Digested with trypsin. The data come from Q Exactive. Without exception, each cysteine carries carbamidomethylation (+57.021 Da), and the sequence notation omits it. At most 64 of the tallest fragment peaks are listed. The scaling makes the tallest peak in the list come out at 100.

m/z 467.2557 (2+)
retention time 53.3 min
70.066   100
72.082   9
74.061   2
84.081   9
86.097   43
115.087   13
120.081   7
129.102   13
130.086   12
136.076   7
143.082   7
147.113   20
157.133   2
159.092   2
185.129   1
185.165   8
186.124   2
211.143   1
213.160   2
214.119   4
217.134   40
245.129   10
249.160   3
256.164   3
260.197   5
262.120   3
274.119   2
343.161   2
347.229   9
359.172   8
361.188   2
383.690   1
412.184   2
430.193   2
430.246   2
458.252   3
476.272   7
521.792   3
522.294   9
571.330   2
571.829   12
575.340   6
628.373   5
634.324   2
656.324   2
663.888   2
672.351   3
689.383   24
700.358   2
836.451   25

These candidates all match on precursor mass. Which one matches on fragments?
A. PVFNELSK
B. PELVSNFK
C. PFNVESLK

Best fit: C

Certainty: very strong, 99%
Annotation: 70.066 P immonium, 86.097 L/I immonium, 217.134 a_2, 836.451 y_7, 689.383 y_6, 147.113 y_1, 129.102 y_1-H2O, 130.086 y_1-NH3, 245.129 b_2, 347.229 y_3, 72.082 V immonium, 84.081 K-NH3 immonium, 359.172 b_3, 120.081 F immonium, 476.272 y_4, 575.340 y_5, 260.197 y_2, 214.119 internal NV, 458.252 prec-H2O(2+), 672.351 y_6-NH3, 262.120 internal FN, 343.161 internal NVE, 186.124 internal NV-CO, 430.193 internal NVES, 361.188 internal FNV